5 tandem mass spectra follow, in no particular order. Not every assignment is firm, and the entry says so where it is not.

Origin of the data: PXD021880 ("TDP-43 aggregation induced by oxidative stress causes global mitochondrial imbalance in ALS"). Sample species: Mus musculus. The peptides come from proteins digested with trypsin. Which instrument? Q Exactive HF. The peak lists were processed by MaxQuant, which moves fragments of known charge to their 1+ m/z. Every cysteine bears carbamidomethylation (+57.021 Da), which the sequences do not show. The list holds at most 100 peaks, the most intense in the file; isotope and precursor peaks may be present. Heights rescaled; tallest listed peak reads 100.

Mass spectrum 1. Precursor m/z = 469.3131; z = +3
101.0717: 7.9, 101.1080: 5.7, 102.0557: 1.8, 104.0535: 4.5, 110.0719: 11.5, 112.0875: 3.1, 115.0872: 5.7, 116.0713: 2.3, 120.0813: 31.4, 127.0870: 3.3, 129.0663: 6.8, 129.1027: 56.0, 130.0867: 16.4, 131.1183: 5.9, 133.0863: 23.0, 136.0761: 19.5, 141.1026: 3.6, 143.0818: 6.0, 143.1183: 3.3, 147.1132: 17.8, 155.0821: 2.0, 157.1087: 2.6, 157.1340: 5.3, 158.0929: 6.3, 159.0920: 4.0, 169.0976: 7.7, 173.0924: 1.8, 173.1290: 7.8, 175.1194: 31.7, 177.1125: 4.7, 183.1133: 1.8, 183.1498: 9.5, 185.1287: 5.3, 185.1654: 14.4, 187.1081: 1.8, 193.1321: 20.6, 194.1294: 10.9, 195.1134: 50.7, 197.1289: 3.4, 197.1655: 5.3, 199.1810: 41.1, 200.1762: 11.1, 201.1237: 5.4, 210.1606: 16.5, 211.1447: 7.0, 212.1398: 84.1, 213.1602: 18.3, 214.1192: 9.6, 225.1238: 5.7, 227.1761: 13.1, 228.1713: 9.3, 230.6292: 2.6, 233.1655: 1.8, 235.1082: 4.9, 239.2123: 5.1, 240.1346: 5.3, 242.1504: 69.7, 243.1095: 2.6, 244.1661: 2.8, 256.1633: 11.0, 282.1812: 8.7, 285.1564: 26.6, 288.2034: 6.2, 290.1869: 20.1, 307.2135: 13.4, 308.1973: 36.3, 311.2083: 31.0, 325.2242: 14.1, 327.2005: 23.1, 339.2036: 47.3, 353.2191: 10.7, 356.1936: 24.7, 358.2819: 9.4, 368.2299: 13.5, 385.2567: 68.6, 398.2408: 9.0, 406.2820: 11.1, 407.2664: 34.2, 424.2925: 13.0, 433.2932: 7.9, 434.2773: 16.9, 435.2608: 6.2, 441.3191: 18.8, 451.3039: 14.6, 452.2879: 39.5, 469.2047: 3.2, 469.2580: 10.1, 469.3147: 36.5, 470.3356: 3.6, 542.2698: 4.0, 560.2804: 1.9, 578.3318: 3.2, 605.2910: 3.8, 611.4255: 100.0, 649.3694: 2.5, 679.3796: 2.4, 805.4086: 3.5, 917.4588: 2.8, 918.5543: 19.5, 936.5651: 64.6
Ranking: {"LQNVKVILLLPR": "80%", "LQNVKVILLPLR": "10%"}
These differ by one swap of neighbours.
Peak assignments (best match): y5 at 611.4255; b2 at 242.1504; y3 at 385.2567; precursor³⁺ at 469.3147; y1 at 175.1194; b3 at 356.1936; y3²⁺ at 193.1321; y3-NH3 at 368.2299; immonium Q at 101.0717; y1-NH3 at 158.0929; b2-NH3 at 225.1238; immonium K at 101.1080; immonium R-NH3 at 112.0875; y1-H2O at 157.1087

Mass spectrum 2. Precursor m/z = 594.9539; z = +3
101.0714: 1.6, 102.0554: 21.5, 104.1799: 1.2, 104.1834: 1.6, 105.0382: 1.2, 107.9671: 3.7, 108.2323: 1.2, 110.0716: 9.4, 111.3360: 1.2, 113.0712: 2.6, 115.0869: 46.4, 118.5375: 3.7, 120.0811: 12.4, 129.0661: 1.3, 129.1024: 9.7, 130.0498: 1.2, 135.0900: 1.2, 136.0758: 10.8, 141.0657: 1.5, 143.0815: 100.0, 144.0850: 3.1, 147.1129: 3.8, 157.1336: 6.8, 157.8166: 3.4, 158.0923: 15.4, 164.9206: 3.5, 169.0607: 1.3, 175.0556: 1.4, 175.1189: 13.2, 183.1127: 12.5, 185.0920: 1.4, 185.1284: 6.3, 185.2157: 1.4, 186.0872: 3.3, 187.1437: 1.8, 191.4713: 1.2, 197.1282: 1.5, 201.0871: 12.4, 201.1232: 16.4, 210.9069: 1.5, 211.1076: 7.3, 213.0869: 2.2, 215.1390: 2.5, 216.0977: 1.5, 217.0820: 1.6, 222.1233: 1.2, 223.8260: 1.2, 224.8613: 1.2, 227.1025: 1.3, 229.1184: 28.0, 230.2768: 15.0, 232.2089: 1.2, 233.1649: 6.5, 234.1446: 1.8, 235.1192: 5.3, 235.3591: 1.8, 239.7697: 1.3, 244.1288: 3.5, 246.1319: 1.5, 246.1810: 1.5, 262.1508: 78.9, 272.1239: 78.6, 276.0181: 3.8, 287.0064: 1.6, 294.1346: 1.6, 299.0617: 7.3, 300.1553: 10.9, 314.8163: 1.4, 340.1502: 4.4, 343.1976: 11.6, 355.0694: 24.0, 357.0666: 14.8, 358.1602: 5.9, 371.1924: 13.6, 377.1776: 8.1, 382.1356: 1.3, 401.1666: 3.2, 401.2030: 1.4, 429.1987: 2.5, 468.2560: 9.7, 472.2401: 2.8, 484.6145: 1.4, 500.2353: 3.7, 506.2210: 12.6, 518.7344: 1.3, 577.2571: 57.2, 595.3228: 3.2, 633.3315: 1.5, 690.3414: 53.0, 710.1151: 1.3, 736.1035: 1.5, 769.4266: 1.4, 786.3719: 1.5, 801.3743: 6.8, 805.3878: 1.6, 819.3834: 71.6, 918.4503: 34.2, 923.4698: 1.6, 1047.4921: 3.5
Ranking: {"KYEEVSDIELSPMDK": "90%"}
Chemical formula: C77H123N17O29S
Share of listed intensity explained: 26%
Bond coverage: 6 of 14
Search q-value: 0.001
Peak assignments: y7 at 819.3834; y5 at 577.2571; y6 at 690.3414; immonium E at 102.0554; immonium Y at 136.0758; y1-H2O at 129.1024; b3²⁺ at 211.1076; y7-H2O at 801.3743; int(EEV) at 358.1602; y1 at 147.1129; y2-H2O at 244.1288; y9 at 1047.4921

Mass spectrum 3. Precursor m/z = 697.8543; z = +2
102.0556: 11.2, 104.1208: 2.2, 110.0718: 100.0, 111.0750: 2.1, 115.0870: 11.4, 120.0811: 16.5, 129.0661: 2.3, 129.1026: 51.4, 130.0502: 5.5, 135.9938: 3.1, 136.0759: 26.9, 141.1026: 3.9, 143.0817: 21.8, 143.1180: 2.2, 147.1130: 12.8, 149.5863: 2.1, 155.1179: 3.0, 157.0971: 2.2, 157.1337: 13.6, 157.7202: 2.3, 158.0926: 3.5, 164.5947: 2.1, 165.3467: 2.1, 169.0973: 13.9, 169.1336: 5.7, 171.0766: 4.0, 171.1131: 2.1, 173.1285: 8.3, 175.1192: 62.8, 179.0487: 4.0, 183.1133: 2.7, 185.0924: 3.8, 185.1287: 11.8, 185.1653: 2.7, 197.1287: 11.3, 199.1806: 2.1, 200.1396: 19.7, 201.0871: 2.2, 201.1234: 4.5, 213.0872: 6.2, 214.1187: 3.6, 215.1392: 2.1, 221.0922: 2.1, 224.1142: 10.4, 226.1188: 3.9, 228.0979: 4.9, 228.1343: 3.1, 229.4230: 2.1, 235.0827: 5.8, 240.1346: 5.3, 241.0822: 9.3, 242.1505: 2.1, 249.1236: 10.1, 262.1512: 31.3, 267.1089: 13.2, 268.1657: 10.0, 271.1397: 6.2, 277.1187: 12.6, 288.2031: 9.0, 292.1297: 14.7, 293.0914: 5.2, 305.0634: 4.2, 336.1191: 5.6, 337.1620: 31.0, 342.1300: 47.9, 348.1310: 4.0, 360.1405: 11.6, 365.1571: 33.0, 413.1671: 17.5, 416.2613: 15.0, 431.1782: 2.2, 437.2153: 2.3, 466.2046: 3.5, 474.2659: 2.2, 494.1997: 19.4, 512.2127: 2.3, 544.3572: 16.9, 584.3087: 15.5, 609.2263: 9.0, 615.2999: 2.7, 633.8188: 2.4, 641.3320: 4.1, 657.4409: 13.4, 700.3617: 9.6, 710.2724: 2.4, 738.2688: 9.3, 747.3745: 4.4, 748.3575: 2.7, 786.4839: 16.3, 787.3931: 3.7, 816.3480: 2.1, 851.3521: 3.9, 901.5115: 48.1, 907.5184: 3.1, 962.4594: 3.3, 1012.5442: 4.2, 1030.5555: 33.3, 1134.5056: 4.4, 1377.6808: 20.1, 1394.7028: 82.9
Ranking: {"[+42.0106]-ANHEDEIKQLR": "99%"}
Chemical formula: C58H95N19O21
Share of listed intensity explained: 48%
Bond coverage: 10 of 10
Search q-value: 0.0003
Peak assignments: immonium H at 110.0718; precursor at 1394.7028; y1 at 175.1192; y7 at 901.5115; y8 at 1030.5555; b3 at 365.1571; a3 at 337.1620; b4 at 494.1997; y4 at 544.3572; y6 at 786.4839; y9²⁺ at 584.3087; y3 at 416.2613; y5 at 657.4409; immonium E at 102.0556; b6 at 738.2688; b5 at 609.2263; y2 at 288.2031; b2 at 228.0979; y8-H2O at 1012.5442; y10²⁺ at 641.3320; b3-NH3 at 348.1310; b7 at 851.3521; a4 at 466.2046; y1-NH3 at 158.0926; a6 at 710.2724; immonium H 13C at 111.0750

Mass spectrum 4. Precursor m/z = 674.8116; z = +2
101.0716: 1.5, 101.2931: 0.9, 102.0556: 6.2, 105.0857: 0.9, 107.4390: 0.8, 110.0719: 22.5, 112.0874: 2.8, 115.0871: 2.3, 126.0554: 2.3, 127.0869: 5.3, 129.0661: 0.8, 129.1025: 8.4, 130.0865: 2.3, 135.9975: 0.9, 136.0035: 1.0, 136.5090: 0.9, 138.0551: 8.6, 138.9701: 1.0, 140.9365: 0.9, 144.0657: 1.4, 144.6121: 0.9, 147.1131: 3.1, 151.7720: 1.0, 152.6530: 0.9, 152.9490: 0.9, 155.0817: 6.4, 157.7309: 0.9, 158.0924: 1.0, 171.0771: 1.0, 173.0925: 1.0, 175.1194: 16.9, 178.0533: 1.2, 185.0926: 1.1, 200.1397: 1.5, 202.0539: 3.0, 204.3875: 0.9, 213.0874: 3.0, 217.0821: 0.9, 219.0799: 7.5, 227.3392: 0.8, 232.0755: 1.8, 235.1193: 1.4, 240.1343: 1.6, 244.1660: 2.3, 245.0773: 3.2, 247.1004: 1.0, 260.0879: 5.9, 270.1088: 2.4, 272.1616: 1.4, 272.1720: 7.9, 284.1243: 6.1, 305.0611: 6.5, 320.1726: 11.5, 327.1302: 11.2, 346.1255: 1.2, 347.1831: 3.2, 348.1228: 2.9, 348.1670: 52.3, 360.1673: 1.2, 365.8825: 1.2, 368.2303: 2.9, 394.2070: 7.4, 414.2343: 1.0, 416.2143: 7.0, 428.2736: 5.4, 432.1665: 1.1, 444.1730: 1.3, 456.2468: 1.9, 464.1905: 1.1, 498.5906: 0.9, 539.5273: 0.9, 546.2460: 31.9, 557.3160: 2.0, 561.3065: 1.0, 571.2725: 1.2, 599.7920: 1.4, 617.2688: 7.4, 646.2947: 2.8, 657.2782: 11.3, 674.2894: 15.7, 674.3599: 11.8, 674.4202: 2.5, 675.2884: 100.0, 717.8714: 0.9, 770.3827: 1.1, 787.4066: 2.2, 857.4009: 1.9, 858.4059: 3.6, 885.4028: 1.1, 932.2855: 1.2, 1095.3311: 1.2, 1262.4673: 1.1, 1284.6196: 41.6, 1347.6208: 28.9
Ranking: {"AM[+15.9949]EVDTEERPR": "90%"}
Chemical formula: C53H89N17O22S
Share of listed intensity explained: 14%
Bond coverage: 7 of 10
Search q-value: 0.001
Peak assignments: y1 at 175.1194; y2 at 272.1720; b2 at 219.0799; y6²⁺ at 394.2070; b2-CH4SO at 155.0817; immonium E at 102.0556; b3-CH4SO at 284.1243; y3 at 428.2736; b3 at 348.1228; immonium R-NH3 at 112.0874; y6 at 787.4066; y4 at 557.3160; y7-NH3 at 885.4028; y6-NH3 at 770.3827; y1-NH3 at 158.0924

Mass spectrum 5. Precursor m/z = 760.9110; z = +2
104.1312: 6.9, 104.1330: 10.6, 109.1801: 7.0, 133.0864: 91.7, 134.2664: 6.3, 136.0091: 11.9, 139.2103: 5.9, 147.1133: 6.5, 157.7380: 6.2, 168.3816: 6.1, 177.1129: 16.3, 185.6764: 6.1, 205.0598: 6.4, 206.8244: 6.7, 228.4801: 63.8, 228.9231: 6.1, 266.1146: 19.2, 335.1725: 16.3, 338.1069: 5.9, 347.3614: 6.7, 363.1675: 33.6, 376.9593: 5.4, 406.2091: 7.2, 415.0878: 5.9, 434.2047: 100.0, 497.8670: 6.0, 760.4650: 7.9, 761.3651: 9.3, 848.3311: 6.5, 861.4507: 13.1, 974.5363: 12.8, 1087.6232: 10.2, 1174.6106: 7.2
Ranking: {"[-17.0265]-QGPPALLQVMQVEK": "90%"}
Chemical formula: C68H113N17O20S
Share of listed intensity explained: 41%
Bond coverage: 6 of 13
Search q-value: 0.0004
Peak assignments: b5 at 434.2047; b4 at 363.1675; b3 at 266.1146; a4 at 335.1725; y7 at 861.4507; y8 at 974.5363; y9 at 1087.6232; a5 at 406.2091; y1 at 147.1133